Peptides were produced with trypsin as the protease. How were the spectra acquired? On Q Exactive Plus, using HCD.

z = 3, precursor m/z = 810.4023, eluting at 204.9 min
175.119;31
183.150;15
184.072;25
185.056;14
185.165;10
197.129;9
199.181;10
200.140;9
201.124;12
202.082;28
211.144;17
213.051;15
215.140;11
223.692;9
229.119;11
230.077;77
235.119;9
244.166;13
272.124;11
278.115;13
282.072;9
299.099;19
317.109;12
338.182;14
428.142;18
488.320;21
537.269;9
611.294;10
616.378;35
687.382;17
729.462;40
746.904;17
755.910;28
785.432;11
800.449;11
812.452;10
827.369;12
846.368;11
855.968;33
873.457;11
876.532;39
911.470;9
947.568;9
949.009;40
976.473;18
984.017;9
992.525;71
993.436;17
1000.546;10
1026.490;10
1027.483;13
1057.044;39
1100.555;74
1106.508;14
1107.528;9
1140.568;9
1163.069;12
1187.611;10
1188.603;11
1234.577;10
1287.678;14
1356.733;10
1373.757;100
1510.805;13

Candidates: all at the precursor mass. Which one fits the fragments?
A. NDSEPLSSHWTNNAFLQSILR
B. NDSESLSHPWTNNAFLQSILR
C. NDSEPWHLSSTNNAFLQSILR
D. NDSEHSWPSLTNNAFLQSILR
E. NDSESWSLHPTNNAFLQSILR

E

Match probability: 99%
Ion assignments:
175.119	y1
201.124	internal-SL
202.082	a2
213.051	b2-NH3
230.077	b2
235.119	internal-HP
299.099	b3-H2O
317.109	b3
338.182	internal-SLH
428.142	b4-H2O
488.320	y4
616.378	y5
687.382	y12++
729.462	y6
746.904	y13-H2O++
755.910	y13++
812.452	y14++
855.968	y15++
876.532	y7
947.568	y8
949.009	y16++
984.017	y17-NH3++
992.525	y17++
1057.044	y18++
1100.555	y19++
1356.733	y12-NH3
1373.757	y12
1510.805	y13